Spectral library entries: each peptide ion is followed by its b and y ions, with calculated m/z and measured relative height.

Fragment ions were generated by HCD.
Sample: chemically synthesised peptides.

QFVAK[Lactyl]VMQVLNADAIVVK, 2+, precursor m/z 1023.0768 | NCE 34
-----
	147.113 -> 315 <y(1)>
	246.181 -> 376 <y(2)>
	276.134 -> 953 <b(2)>
	345.250 -> 409 <y(3)>
	375.203 -> 1000 <b(3)>
	446.240 -> 384 <b(4)>
	458.334 -> 222 <y(4)>
	529.371 -> 466 <y(5)>
	644.398 -> 214 <y(6)>
	646.356 -> 270 <b(5)>
	700.403 -> 72 <y(13)^2>
	715.435 -> 202 <y(7)>
	745.424 -> 143 <b(6)>
	800.461 -> 30 <y(14)^2>
	829.478 -> 333 <y(8)>
	876.465 -> 59 <b(7)>
	942.562 -> 430 <y(9)>
	1004.523 -> 66 <b(8)>
	1041.630 -> 229 <y(10)>
	1103.592 -> 56 <b(9)>
	1169.689 -> 204 <y(11)>
	1216.676 -> 30 <b(10)>
	1300.729 -> 516 <y(12)>
	1399.798 -> 281 <y(13)>
	1599.914 -> 93 <y(14)>
	1670.951 -> 108 <y(15)>
	1770.019 -> 33 <y(16)>
-----

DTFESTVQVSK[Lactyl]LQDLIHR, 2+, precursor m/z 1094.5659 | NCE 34
-----
	175.119 -> 340 <y(1)>
	217.082 -> 61 <b(2)>
	364.150 -> 59 <b(3)>
	493.193 -> 112 <b(4)>
	538.346 -> 214 <y(4)>
	894.516 -> 115 <y(7)>
	1094.500 -> 1000 <b(10)>
	1181.664 -> 392 <y(9)>
	1280.732 -> 156 <y(10)>
	1408.791 -> 275 <y(11)>
	1507.859 -> 113 <y(12)>
	1650.786 -> 104 <b(14)>
	1695.939 -> 71 <y(14)>
-----

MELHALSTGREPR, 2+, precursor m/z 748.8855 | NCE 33
-----
	175.119 -> 186 <y(1)>
	261.090 -> 101 <b(2)>
	272.172 -> 1000 <y(2)>
	401.214 -> 40 <y(3)>
	511.233 -> 95 <b(4)>
	562.302 -> 188 <y(10)^2>
	582.270 -> 161 <b(5)>
	618.844 -> 406 <y(11)^2>
	695.354 -> 93 <b(6)>
	715.385 -> 40 <y(6)>
	782.387 -> 36 <b(7)>
	802.417 -> 79 <y(7)>
	915.501 -> 88 <y(8)>
	986.538 -> 100 <y(9)>
	1096.557 -> 67 <b(10)>
	1225.599 -> 540 <b(11)>
-----

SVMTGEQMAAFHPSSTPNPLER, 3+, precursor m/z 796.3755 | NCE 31
-----
	175.119 -> 323 <y(1)>
	187.108 -> 897 <b(2)>
	318.148 -> 209 <b(3)>
	363.201 -> 63 <y(6)^2>
	417.246 -> 14 <y(3)>
	419.196 -> 108 <b(4)>
	476.217 -> 47 <b(5)>
	500.757 -> 20 <y(9)^2>
	514.298 -> 101 <y(4)>
	549.283 -> 116 <y(10)^2>
	617.812 -> 82 <y(11)^2>
	628.341 -> 36 <y(5)>
	694.310 -> 42 <b(13)^2>
	725.394 -> 294 <y(6)>
	726.865 -> 70 <y(13)^2>
	826.442 -> 28 <y(7)>
	827.904 -> 188 <y(15)^2>
	891.933 -> 180 <y(16)^2>
	913.474 -> 125 <y(8)>
	935.396 -> 12 <b(9)>
	956.455 -> 96 <y(17)^2>
	984.965 -> 561 <y(18)^2>
	1000.506 -> 50 <y(9)>
	1035.489 -> 622 <y(19)^2>
	1097.559 -> 1000 <y(10)>
	1101.009 -> 285 <y(20)^2>
	1107.004 -> 29 <b(21)^2>
	1150.544 -> 7 <y(21)^2>
	1234.617 -> 103 <y(11)>
	1381.686 -> 45 <y(12)>
	1452.723 -> 71 <y(13)>
	1523.760 -> 30 <y(14)>
-----

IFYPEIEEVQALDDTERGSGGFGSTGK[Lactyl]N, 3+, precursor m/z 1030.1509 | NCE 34
-----
	133.061 -> 281 <y(1)>
	246.127 -> 45 <y(4)^2>
	261.160 -> 1000 <b(2)>
	333.177 -> 440 <y(2)>
	390.198 -> 140 <y(3)>
	424.223 -> 167 <b(3)>
	491.246 -> 122 <y(4)>
	635.299 -> 83 <y(6)>
	650.318 -> 88 <b(5)>
	763.403 -> 73 <b(6)>
	782.368 -> 148 <y(7)>
	1021.488 -> 321 <b(8)>
	1196.565 -> 115 <y(12)>
	1227.577 -> 80 <b(22)^2>
	1656.710 -> 82 <y(16)>
	1769.794 -> 60 <y(17)>
	1840.831 -> 75 <y(18)>
-----